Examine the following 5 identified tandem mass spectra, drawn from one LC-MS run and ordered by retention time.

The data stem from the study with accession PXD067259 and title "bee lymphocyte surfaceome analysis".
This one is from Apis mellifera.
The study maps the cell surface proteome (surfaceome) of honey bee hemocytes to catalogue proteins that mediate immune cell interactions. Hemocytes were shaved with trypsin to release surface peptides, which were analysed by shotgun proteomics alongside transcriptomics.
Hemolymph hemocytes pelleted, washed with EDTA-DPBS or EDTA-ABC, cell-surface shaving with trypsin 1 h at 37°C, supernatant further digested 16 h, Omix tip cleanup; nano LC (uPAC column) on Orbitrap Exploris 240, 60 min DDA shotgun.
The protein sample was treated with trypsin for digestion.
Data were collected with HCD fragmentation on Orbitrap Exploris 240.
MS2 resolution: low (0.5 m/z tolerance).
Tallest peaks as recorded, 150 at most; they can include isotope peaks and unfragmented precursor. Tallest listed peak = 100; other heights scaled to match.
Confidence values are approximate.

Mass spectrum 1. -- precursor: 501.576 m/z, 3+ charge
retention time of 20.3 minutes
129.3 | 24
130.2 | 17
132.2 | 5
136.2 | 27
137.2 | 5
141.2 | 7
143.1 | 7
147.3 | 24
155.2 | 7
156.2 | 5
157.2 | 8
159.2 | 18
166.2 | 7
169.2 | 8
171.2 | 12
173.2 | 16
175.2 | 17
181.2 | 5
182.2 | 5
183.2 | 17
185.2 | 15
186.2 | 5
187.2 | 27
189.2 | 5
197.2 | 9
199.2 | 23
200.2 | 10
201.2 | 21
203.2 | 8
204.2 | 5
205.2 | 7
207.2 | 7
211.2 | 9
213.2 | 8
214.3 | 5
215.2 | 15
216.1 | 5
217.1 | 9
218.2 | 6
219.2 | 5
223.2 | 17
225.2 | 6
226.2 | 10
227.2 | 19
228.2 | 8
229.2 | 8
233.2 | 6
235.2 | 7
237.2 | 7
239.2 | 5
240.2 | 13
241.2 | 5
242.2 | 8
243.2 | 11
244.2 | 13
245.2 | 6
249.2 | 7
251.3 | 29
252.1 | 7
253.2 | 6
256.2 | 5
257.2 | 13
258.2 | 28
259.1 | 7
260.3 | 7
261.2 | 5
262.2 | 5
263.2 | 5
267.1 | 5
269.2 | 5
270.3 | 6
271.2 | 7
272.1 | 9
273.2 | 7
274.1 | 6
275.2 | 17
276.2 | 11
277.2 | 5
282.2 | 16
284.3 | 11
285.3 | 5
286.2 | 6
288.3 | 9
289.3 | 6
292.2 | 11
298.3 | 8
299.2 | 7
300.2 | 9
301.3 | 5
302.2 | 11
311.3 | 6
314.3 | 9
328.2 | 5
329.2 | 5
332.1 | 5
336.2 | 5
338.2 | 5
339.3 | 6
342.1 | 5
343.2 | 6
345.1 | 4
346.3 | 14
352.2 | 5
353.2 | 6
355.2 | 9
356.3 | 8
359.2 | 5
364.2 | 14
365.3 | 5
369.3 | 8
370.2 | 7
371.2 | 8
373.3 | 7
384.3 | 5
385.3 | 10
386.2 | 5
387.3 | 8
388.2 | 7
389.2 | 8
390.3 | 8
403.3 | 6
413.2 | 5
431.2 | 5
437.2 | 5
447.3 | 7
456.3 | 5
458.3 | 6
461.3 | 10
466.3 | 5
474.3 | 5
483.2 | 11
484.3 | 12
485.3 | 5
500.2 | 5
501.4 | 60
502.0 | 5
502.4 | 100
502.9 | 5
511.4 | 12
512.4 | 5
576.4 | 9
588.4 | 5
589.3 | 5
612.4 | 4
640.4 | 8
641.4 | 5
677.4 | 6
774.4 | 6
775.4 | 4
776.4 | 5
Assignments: [(147.3, "y1"), (275.2, "y2"), (461.3, "y4"), (576.4, "y5"), (677.4, "y6"), (339.3, "y6++"), (251.3, "b2"), (364.2, "b3"), (511.4, "b4"), (640.4, "b5"), (223.2, "a2"), (365.3, "b3 M+1"), (512.4, "b4 M+1")]
Leading candidate: HLIFEADTDADQK (prob. 99%)
Modifications: none
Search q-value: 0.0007
Neutral mass: 1501.706 Da
Order not shown by the fragments: H1-L2, A6-D7, A10-D11

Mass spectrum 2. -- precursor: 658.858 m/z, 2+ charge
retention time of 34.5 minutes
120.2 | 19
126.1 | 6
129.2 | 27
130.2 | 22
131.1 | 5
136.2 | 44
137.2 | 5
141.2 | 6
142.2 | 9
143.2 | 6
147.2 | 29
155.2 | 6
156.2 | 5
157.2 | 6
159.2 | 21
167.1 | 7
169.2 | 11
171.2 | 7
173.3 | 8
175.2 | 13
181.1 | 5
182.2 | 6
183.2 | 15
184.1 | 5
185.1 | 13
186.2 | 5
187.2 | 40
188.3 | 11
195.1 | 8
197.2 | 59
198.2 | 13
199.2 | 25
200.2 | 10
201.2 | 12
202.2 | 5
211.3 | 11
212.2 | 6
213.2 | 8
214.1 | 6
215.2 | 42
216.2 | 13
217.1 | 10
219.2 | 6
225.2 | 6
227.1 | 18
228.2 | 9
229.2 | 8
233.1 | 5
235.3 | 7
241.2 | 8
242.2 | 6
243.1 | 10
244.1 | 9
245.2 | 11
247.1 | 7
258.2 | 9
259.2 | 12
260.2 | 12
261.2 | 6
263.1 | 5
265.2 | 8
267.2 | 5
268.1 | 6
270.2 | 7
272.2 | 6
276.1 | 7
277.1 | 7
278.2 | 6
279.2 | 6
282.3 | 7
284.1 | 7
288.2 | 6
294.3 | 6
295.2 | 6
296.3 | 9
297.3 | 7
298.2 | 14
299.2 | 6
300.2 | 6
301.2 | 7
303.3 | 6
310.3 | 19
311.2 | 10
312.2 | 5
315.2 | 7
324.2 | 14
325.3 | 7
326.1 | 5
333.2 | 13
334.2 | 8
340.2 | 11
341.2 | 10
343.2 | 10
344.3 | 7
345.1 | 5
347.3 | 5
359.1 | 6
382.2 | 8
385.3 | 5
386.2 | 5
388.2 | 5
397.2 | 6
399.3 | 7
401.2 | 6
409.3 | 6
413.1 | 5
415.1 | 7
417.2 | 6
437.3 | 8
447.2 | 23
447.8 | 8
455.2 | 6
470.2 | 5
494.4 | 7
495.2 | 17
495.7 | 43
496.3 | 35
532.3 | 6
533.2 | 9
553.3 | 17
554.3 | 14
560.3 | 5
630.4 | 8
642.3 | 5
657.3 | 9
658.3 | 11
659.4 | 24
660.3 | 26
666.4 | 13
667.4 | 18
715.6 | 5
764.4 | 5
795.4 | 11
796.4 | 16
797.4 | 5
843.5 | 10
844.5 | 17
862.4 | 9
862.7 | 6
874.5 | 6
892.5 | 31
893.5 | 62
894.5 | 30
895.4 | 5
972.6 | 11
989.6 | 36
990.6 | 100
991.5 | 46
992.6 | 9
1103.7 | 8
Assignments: [(147.2, "y1"), (333.2, "y3"), (496.3, "y4"), (553.3, "y5"), (666.4, "y6"), (795.4, "y7"), (892.5, "y8"), (989.6, "y9"), (495.7, "y9++"), (215.2, "b2"), (764.4, "b7"), (129.2, "y1-H2O"), (258.2, "y2-H2O"), (259.2, "y2-NH3"), (315.2, "y3-H2O"), (874.5, "y8-H2O"), (197.2, "b2-H2O"), (310.3, "b3-H2O"), (187.2, "a2"), (494.4, "a5"), (136.2, "immonium Y")]
Leading candidate: LTIPPELGYGEK (prob. 99%)
Modifications: none
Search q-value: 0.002
Neutral mass: 1315.701 Da
Order not shown by the fragments: L1-T2, G10-E11

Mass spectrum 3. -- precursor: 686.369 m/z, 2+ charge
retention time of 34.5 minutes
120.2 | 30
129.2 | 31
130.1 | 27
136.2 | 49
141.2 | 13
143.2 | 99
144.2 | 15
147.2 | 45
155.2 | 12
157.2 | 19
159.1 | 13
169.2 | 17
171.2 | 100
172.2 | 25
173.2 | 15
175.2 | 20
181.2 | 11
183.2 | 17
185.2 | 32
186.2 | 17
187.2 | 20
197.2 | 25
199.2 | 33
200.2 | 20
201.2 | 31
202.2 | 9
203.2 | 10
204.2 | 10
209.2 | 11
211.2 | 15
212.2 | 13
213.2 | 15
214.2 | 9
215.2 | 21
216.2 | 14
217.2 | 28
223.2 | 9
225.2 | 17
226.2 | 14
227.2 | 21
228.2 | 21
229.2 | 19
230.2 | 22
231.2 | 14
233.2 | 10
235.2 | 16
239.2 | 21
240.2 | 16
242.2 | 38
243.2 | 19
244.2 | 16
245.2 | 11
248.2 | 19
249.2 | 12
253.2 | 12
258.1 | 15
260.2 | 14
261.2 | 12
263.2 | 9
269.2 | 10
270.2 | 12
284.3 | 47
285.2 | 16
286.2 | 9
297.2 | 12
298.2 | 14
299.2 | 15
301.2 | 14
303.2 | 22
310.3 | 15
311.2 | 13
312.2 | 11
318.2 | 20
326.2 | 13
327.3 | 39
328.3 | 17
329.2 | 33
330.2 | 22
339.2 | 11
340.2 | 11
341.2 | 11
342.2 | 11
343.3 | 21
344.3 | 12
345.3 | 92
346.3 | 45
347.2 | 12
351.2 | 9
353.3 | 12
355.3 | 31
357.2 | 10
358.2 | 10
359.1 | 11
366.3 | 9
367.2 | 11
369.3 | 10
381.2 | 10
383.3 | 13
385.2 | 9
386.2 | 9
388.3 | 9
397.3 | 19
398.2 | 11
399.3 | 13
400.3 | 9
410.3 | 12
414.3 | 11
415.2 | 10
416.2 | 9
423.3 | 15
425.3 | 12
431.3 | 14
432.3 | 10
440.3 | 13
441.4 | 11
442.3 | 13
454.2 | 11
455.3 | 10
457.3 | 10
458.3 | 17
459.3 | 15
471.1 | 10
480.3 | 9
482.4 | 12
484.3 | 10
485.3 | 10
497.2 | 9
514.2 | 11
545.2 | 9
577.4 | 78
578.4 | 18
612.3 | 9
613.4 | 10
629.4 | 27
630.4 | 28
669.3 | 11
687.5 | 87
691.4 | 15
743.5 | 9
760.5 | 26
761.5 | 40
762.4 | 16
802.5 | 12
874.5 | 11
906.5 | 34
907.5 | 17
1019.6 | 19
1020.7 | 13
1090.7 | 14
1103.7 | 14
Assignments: [(147.2, "y1"), (248.2, "y2"), (345.3, "y3"), (458.3, "y4"), (629.4, "y6"), (760.5, "y7"), (171.2, "b2"), (270.2, "b3"), (385.2, "b4"), (612.3, "b6"), (129.2, "y1-H2O"), (230.2, "y2-H2O"), (327.3, "y3-H2O"), (440.3, "y4-H2O"), (367.2, "b4-H2O"), (482.4, "b5-NH3"), (143.2, "a2"), (242.2, "a3"), (357.2, "a4")]
Leading candidate: AVVDNIMGNLPTK (prob. 99%)
Modifications: none
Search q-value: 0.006
Neutral mass: 1370.723 Da
Order not shown by the fragments: A1-V2, N5-I6, G8-N9

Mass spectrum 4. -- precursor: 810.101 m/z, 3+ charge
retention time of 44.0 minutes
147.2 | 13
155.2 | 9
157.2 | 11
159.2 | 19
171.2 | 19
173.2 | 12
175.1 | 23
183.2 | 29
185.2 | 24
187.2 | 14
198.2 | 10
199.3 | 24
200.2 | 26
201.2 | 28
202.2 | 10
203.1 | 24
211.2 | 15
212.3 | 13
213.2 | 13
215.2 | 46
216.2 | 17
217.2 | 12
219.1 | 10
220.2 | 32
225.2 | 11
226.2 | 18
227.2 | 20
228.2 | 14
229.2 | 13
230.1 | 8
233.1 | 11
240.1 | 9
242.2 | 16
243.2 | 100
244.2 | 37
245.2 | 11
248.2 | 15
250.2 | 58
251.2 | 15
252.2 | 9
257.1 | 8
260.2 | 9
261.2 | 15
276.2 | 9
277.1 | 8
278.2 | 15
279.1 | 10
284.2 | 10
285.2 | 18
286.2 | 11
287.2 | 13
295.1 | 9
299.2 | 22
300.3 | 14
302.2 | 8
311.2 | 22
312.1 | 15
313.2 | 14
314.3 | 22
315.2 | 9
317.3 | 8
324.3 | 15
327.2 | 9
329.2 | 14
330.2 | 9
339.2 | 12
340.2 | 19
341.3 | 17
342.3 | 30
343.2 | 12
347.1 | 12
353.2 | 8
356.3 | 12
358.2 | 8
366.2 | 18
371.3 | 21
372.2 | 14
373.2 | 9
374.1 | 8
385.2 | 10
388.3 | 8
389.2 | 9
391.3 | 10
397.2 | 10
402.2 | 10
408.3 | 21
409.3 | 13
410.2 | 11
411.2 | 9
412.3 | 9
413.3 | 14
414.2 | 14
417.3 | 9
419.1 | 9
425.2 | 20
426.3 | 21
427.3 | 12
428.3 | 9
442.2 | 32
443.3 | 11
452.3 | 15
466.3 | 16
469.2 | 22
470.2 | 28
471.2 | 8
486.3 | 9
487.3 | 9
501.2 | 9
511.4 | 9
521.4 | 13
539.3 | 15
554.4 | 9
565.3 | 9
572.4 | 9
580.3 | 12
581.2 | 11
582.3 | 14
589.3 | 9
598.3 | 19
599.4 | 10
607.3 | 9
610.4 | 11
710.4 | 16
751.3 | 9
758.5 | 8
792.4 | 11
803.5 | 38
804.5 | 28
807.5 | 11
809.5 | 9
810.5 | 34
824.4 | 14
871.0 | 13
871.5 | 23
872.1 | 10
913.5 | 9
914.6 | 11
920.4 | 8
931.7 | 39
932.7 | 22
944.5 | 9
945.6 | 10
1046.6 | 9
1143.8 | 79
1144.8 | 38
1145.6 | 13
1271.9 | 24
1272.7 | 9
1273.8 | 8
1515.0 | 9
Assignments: [(175.1, "y1"), (803.5, "y7"), (931.7, "y8"), (1046.6, "y9"), (1143.8, "y10"), (1515.0, "y14"), (871.0, "y16++"), (243.2, "b2"), (342.3, "b3"), (413.3, "b4"), (914.6, "b8"), (157.2, "y1-H2O"), (225.2, "b2-H2O"), (324.3, "b3-H2O"), (215.2, "a2"), (314.3, "a3"), (932.7, "y8 M+1"), (1144.8, "y10 M+1")]
Leading candidate: LEVAQFPESGVQPDKPATFLVR (prob. 90%)
Modifications: none
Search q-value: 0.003
Neutral mass: 2427.281 Da
Order not shown by the fragments: L1-E2, Q5-F6, P7-E8, S9-Q12, P16-V21

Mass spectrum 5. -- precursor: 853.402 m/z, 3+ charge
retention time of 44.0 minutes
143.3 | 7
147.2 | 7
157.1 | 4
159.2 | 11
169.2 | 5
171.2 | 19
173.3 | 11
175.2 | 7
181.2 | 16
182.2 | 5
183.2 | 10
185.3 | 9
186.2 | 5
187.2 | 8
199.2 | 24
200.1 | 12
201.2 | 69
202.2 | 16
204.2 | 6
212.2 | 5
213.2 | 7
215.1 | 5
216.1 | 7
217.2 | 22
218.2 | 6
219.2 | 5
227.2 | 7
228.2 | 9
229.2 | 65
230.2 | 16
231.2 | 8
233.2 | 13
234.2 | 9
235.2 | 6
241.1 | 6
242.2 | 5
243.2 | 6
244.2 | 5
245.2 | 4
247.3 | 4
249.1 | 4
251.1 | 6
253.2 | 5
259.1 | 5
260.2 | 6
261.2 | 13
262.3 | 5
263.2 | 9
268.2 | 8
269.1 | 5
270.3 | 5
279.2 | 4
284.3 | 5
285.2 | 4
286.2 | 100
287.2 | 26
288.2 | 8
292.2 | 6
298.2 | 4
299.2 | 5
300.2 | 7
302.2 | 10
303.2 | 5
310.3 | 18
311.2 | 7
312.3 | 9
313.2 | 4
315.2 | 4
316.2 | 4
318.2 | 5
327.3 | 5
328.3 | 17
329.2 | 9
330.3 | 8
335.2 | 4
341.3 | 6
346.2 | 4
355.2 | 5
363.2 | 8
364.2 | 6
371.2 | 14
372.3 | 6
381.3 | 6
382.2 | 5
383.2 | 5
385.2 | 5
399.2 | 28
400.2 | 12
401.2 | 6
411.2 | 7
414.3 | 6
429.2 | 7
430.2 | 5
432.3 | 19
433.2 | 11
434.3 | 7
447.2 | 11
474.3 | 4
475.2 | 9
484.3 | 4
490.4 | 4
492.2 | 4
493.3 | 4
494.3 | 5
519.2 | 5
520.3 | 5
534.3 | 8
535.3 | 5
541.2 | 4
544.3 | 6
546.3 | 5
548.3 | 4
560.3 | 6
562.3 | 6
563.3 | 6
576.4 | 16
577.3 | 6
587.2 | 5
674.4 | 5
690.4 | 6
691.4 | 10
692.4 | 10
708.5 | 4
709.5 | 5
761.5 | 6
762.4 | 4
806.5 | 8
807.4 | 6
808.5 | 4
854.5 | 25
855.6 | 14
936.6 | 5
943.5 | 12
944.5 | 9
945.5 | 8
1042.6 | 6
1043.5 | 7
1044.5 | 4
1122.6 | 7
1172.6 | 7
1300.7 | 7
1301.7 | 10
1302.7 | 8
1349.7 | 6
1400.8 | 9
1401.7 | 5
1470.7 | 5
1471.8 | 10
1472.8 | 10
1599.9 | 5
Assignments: [(147.2, "y1"), (335.2, "y3"), (432.3, "y4"), (576.4, "y6"), (691.4, "y7"), (806.5, "y8"), (943.5, "y9"), (1042.6, "y10"), (1300.7, "y12"), (1470.7, "y14"), (229.2, "b2"), (286.2, "b3"), (399.2, "b4"), (414.3, "y4-H2O"), (674.4, "y7-NH3"), (268.2, "b3-H2O"), (381.3, "b4-H2O"), (201.2, "a2"), (577.3, "y6 M+1")]
Leading candidate: DLGLPTEAYQAVEEVHDDGSPTSK (prob. 99%)
Modifications: none
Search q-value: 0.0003
Neutral mass: 2557.184 Da
Order not shown by the fragments: D1-L2, P5-Q10, A11-V12, G19-S20, T22-S23